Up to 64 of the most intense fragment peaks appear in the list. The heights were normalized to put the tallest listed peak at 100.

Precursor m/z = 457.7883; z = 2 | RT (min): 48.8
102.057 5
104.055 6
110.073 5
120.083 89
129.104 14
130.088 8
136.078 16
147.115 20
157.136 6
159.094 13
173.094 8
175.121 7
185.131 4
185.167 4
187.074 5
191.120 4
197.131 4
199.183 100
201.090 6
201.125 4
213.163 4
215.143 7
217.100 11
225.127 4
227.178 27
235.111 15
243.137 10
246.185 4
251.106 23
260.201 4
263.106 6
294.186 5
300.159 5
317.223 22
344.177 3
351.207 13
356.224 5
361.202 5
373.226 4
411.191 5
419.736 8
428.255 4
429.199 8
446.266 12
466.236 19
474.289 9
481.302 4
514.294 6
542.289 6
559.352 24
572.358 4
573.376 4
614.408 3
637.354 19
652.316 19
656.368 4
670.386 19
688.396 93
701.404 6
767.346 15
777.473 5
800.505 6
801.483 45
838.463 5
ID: LLELEGIK, probability 0.99
Mods: none | Elemental formula: C42H75N9O13 | Monoisotopic mass: 913.5484 Da | Cleavages seen: 7 of 7 | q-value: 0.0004 | Precursor neutral mass: 913.562 Da | Order taken from the database: none
Matched peaks:
- 102.057: immonium E
- 129.104: y1-18
- 130.088: y1-17
- 147.115: y1
- 187.074: int(EG)
- 199.183: a2
- 215.143: int(LE-28)
- 225.127: int(LE-18)
- 227.178: b2
- 243.137: int(LE)
- 260.201: y2
- 317.223: y3
- 356.224: b3
- 428.255: y4-18
- 446.266: y4
- 559.352: y5
- 670.386: y6-18
- 688.396: y6
- 801.483: y7
Likely also present: AEVLALYLKPTR, charge 3, m/z 458.62; its peaks: y1 175.121, b2 201.090, b3 300.159, y3 373.226, y5 614.408, y6 777.473

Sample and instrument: The proteins were cleaved with trypsin. Instrument used: Q Exactive HF-X. Fragmentation used: HCD.